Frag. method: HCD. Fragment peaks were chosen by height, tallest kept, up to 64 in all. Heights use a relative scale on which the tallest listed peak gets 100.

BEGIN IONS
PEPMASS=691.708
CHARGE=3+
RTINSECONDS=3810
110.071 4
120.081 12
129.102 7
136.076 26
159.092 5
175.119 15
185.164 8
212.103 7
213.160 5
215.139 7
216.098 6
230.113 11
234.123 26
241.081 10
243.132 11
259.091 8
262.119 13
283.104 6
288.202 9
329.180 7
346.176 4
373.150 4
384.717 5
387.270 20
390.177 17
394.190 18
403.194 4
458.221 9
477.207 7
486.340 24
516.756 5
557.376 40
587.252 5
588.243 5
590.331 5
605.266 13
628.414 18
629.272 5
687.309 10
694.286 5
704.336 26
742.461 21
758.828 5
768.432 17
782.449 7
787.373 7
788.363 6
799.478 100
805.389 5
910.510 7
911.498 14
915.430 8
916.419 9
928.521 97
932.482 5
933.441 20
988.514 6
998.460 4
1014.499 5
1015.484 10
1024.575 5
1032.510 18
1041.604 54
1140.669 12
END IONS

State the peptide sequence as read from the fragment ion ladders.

Since the precursor at m/z 691.708 has charge 3+, its neutral mass is 2072.102 Da.

y series read C-terminus first; origin at water plus a proton (19.018):
y1 175.119: +156.101 = R
y2 288.202: +113.083 = L/I
y3 387.270: +99.068 = V
y4 486.340: +99.070 = V
y5 557.376: +71.036 = A
y6 628.414: +71.038 = A
y7 742.461: +114.047 = N
y8 799.478: +57.017 = G
y9 928.521: +129.043 = E
y10 1041.604: +113.083 = L/I
y11 1140.669: +99.065 = V
From the last y ion to the whole peptide (MH+): 932.44 = an unassigned stretch

b ladder as read from the N-terminus, with a proton (1.007) as the base:
b2 262.119: +261.112 = a gap that could be F + N
b3 390.177: +128.058 = Q
b4 477.207: +87.030 = S
b5 605.266: +128.059 = Q
b6 704.336: +99.070 = V
b7 805.389: +101.053 = T
b8 933.441: +128.052 = Q
b9 1032.510: +99.069 = V

Putting the steps together: [261.112 Da]QSQVTQVLEGNAAVVLR. This is not a full sequence. Mass does not tell L from I, so L stands for either.

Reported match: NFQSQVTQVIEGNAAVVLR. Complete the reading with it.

NF accounts for the 261.112 gap (calc. 261.111).
Total: 2072.101 Da calculated, 2072.102 Da from the precursor.

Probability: 99%
What each peak is:
120.081,Imm-F
175.119,y1
185.164,int(VI-CO)
212.103,int(TQ-H2O)
213.160,int(VI)
215.139,int(IE-CO)
216.098,int(QS)
230.113,int(TQ)
234.123,a2
243.132,int(IE)
262.119,b2
288.202,y2
329.180,int(QVT)
373.150,b3-NH3
387.270,y3
390.177,b3
477.207,b4
486.340,y4
557.376,y5
587.252,b5-H2O
588.243,b5-NH3
605.266,b5
628.414,y6
687.309,b6-NH3
704.336,b6
742.461,y7
782.449,y8-NH3
787.373,b7-H2O
788.363,b7-NH3
799.478,y8
805.389,b7
910.510,y9-H2O
911.498,y9-NH3
915.430,b8-H2O
916.419,b8-NH3
928.521,y9
933.441,b8
1014.499,b9-H2O
1015.484,b9-NH3
1024.575,y10-NH3
1032.510,b9
1041.604,y10
1140.669,y11